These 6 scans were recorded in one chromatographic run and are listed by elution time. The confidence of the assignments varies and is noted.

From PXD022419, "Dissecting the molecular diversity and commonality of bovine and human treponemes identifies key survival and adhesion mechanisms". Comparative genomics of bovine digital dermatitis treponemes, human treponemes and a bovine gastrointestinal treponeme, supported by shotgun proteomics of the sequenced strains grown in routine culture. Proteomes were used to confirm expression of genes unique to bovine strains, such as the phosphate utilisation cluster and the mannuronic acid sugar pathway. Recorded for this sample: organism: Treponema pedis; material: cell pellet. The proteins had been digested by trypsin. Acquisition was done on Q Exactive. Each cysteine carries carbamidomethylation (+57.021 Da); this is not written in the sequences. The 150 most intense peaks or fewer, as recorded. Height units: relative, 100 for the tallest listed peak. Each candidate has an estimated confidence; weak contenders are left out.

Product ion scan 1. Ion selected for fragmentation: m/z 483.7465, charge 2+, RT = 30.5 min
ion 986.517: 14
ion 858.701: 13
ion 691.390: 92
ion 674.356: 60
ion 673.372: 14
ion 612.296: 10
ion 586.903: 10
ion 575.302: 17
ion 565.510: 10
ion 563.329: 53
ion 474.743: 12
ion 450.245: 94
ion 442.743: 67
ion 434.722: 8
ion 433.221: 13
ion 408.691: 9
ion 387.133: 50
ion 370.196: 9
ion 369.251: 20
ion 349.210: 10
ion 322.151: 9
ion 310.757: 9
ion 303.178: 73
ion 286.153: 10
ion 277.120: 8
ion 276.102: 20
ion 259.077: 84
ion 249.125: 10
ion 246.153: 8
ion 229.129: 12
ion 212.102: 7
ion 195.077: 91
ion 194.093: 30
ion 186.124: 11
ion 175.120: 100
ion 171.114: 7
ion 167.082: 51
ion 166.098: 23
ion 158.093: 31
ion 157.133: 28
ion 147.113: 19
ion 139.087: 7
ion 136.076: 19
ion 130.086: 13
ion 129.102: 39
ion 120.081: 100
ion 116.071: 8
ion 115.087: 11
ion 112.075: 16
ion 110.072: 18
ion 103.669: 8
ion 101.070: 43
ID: QM(ox)QLFGAR
Certainty: firm
Lower-ranked matches: none in contention
Matched intensity: 57%
Bond coverage: 6 of 7
Assigned peaks:
175.120 → y1
246.153 → y2
303.178 → y3
450.245 → y4
563.329 → y5
691.390 → y6
276.102 → b2
158.093 → y1-NH3
229.129 → y2-NH3
286.153 → y3-NH3
433.221 → y4-NH3
674.356 → y6-NH3
212.102 → b2-CH4SO
259.077 → b2-NH3
387.133 → b3-NH3
101.070 → a1
474.743 → parent-H2O^2
120.081 → F immonium

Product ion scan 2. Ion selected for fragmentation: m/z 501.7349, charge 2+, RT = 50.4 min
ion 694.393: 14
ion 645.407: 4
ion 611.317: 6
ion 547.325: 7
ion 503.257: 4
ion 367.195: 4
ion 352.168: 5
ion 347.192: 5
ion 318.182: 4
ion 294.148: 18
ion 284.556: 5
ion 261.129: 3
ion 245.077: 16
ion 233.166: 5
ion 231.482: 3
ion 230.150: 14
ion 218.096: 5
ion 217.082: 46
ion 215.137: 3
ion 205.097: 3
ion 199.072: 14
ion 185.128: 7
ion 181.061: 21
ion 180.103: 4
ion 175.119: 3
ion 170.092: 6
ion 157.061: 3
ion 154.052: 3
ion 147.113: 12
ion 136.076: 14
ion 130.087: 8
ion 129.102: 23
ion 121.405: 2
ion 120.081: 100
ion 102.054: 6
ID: DEFGFLM(ox)K
Certainty: good
Lower-ranked matches: none in contention
Matched intensity: 71%
Bond coverage: 4 of 7
Assigned peaks:
147.113 → y1
294.148 → y2
611.317 → y5
245.077 → b2
129.102 → y1-H2O
130.087 → y1-NH3
230.150 → y2-CH4SO
547.325 → y5-CH4SO
694.393 → y6-CH4SO
217.082 → a2
205.097 → internal FG
261.129 → internal LM(ox)
318.182 → internal GFL
352.168 → internal FGF
102.054 → E immonium
120.081 → F immonium

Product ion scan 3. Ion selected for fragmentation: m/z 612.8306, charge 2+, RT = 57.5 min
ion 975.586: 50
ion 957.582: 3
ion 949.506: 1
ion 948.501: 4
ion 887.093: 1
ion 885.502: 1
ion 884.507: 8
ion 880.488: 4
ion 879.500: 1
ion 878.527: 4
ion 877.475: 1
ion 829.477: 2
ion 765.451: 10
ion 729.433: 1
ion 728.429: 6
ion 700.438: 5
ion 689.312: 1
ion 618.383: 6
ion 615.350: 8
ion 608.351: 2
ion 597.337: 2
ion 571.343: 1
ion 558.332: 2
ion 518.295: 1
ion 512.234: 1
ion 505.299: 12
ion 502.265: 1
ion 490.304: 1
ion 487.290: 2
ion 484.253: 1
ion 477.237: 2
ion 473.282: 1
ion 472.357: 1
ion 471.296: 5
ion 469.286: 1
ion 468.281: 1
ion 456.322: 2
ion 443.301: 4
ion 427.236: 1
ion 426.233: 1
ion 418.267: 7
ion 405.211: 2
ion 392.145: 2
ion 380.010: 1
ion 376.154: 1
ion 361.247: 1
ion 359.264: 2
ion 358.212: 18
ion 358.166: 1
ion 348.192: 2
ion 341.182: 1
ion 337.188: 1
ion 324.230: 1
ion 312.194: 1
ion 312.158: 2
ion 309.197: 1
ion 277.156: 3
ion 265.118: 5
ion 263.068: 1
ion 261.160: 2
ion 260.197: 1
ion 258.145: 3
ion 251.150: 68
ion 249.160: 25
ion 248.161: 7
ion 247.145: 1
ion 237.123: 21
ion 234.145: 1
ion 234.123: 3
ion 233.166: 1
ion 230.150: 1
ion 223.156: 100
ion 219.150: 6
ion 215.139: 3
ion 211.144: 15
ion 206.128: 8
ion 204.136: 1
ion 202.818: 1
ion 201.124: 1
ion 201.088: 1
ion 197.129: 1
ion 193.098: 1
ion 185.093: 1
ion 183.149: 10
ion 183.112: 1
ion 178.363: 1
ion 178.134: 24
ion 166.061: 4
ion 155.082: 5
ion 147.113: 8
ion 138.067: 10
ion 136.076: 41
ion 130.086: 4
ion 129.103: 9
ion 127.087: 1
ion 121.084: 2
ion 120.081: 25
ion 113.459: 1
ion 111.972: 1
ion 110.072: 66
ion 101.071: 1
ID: YIAELDM(ox)LLK
Certainty: good
Lower-ranked matches: none in contention
Matched intensity: 16%
Bond coverage: 5 of 9
Assigned peaks:
147.113 → y1
260.197 → y2
877.475 → y7
948.501 → y8
277.156 → b2
348.192 → b3
477.237 → b4
129.103 → y1-H2O
130.086 → y1-NH3
456.322 → y4-CH4SO
571.343 → y5-CH4SO
884.507 → y8-CH4SO
249.160 → a2
136.076 → Y immonium
885.502 → y8-CH4SO M+1
949.506 → y8 M+1
Another precursor seems to contribute: HLPLFLSGLTK [z=2] - y2 248.161, b2 251.150, y3 361.247, y4 418.267, y5 505.299, y6 618.383, y7 765.451, y9 975.586

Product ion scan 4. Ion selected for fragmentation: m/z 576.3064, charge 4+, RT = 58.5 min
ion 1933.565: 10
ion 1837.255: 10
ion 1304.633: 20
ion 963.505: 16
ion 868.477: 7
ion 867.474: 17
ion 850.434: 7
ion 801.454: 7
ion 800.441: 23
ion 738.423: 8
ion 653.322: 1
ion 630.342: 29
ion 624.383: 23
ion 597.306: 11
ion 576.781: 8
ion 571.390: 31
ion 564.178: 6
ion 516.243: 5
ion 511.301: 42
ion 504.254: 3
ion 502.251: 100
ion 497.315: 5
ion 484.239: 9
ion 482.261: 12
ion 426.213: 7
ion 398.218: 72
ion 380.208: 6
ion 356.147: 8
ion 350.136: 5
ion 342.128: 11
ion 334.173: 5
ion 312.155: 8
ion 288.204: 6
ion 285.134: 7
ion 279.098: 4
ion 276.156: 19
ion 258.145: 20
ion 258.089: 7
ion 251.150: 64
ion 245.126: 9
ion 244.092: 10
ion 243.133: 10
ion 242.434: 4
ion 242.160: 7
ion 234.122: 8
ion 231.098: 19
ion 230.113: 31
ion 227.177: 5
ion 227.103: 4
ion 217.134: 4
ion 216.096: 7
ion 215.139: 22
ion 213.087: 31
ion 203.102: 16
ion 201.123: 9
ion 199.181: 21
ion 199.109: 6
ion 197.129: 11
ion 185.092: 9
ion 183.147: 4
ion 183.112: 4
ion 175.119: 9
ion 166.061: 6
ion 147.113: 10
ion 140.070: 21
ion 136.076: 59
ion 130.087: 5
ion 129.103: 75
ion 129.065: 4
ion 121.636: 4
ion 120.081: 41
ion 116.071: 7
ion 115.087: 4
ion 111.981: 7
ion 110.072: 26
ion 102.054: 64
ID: LHFLLNEIETEYGIKPEEK
Certainty: firm
Lower-ranked matches: none in contention
Matched intensity: 76%
Bond coverage: 14 of 18
Assigned peaks:
147.113 → y1
276.156 → y2
203.102 → y3^2
502.251 → y4
630.342 → y5
800.441 → y7
963.505 → y8
482.261 → y8^2
597.306 → y10^2
251.150 → b2
398.218 → b3
511.301 → b4
624.383 → b5
738.423 → b6
867.474 → b7
129.103 → y1-H2O
130.087 → y1-NH3
258.145 → y2-H2O
484.239 → y4-H2O
1304.633 → y11-H2O
653.322 → y11-NH3^2
380.208 → b3-H2O
850.434 → b7-NH3
199.109 → internal PE-CO
199.181 → internal LL-CO
213.087 → internal ET-H2O
215.139 → internal EI-CO
216.096 → internal NE-CO
227.103 → internal PE
227.177 → internal LL
231.098 → internal ET
243.133 → internal EI
244.092 → internal NE
285.134 → internal HF
350.136 → internal EYG
356.147 → internal PEE
102.054 → E immonium
110.072 → H immonium
120.081 → F immonium
136.076 → Y immonium
868.477 → b7 M+1

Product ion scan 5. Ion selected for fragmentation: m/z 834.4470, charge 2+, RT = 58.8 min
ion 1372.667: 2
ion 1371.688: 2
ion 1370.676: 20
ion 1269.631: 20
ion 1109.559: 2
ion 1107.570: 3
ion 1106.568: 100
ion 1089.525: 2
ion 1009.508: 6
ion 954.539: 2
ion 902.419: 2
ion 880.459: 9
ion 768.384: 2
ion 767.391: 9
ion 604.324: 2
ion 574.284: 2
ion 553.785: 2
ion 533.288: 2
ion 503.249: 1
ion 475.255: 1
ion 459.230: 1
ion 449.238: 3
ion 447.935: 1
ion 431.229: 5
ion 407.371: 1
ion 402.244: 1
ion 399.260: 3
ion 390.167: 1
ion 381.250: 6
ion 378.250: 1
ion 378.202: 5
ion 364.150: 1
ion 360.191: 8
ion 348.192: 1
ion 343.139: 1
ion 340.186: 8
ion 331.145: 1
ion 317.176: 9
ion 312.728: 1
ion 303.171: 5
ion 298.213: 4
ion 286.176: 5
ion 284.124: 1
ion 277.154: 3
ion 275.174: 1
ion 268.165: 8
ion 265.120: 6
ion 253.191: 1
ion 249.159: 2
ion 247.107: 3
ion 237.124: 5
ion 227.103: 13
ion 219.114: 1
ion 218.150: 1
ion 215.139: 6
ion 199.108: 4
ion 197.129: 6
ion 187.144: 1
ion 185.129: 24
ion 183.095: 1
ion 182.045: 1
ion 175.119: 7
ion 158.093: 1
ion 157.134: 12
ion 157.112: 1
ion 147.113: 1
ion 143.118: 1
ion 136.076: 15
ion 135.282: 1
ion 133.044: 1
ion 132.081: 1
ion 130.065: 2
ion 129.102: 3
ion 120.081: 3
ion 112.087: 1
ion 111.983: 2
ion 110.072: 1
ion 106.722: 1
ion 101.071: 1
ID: IAITYPEIYAMQVR
Certainty: firm
Lower-ranked matches: none in contention
Matched intensity: 83%
Bond coverage: 10 of 13
Assigned peaks:
175.119 → y1
402.244 → y3
533.288 → y4
604.324 → y5
767.391 → y6
1009.508 → y8
1106.568 → y9
553.785 → y9^2
1269.631 → y10
1370.676 → y11
185.129 → b2
298.213 → b3
399.260 → b4
158.093 → y1-NH3
381.250 → b4-H2O
157.134 → a2
187.144 → internal IT-CO
197.129 → internal IT-H2O
199.108 → internal PE-CO
215.139 → internal IT
227.103 → internal PE
237.124 → internal TY-CO
247.107 → internal TY-H2O
249.159 → internal IY-CO
265.120 → internal TY
268.165 → internal AIT-H2O
277.154 → internal IY
286.176 → internal AIT
331.145 → internal AMQ
340.186 → internal PEI
348.192 → internal IYA
360.191 → internal ITY-H2O
378.202 → internal ITY
390.167 → internal YPE
449.238 → internal AITY
475.255 → internal ITYP
503.249 → internal YPEI
574.284 → internal PEIYA
101.071 → Q immonium
112.087 → R-NH3 immonium
136.076 → Y immonium
1107.570 → y9 M+1
1371.688 → y11 M+1

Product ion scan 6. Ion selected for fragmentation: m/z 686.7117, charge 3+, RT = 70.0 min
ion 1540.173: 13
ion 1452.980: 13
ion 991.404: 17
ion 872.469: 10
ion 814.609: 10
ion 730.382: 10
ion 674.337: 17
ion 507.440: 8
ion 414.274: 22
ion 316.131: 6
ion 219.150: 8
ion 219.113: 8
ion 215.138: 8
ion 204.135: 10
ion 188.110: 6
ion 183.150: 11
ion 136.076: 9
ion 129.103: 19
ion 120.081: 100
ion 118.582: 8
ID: KLPEDFPVIFTLEDPLGK
Certainty: tentative
Lower-ranked matches: none in contention
Assigned peaks:
204.135 → y2
414.274 → y4
872.469 → y8
730.382 → b6
129.103 → y1-H2O
215.138 → internal TL
120.081 → F immonium